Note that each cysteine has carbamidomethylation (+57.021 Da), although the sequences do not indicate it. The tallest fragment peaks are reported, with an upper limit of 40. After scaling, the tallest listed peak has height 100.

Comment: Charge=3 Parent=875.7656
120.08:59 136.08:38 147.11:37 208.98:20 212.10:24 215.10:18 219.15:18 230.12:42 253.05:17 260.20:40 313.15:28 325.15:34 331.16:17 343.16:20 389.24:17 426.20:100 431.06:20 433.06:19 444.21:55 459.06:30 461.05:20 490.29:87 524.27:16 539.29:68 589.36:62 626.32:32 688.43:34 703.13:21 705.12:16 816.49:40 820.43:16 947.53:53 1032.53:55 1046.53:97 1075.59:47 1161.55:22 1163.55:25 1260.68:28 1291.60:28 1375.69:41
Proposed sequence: (+42.01)-ATQTLSIDSYQDGQQMQVVTELK [very strong]
Mods: acetylation on the N-terminus | Formula: C111H181N29O42S | Precursor error: +4.2 ppm | Source protein: Homeobox protein PKNOX1 (PKNOX1, P55347) | Measured neutral mass: 2624.275 Da | Residues whose order the peaks leave open: A1-T2, L5-Q11, G13-Q14
Fragment matches:
| m/z | ion |
|---|---|
| 147.11 | y1 |
| 260.20 | y2 |
| 389.24 | y3 |
| 490.29 | y4 |
| 589.36 | y5 |
| 688.43 | y6 |
| 816.49 | y7 |
| 947.53 | y8 |
| 1075.59 | y9 |
| 1260.68 | y11 |
| 1375.69 | y12 |
| 215.10 | b2 |
| 343.16 | b3 |
| 444.21 | b4 |
| 325.15 | b3-H2O |
| 426.20 | b4-H2O |
| 539.29 | b5-H2O |
| 626.32 | b6-H2O |
| 212.10 | internal-TQ-H2O |
| 230.12 | internal-TQ |
| 313.15 | internal-TQT-H2O |
| 331.16 | internal-TQT |
| 136.08 | Imm-Y |

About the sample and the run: The sample originates from Homo sapiens. Precursor fragmentation: HCD.